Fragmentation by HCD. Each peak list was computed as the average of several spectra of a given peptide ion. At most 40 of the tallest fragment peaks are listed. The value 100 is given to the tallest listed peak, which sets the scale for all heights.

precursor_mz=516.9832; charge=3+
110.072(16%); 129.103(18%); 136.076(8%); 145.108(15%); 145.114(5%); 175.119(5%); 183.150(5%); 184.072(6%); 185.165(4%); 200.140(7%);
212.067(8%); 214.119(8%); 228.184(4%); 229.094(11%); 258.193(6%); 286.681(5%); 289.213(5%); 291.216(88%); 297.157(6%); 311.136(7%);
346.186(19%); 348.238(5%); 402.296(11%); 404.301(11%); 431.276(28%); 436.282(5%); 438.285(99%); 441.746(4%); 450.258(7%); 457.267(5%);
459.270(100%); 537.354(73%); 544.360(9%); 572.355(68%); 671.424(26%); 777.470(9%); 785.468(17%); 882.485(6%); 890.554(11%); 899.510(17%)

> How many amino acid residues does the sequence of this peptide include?
Peptide length = 11 residues.

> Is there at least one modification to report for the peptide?
Yes, as follows: an iTRAQ 4-plex tag on the N-terminus and an iTRAQ 4-plex tag on K11.

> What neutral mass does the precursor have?
M = (m/z − 1.00728) × 3 = 1547.928 Da.

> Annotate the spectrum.
ion	m/z
y1	291.216
y2	438.285
y3	537.354
b2	346.186
b3	459.270
b4	572.355
b5	671.424
b6	785.468
b7	899.510
b7-NH3	882.485
a3	431.276
a4	544.360
internal-VN	214.119
internal-NN	229.094
tag ion	145.108

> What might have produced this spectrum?
- (+144.10)-SNLIVNNIVFK(+144.10): 99%

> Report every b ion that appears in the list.
b2, b3, b4, b5, b6 and b7.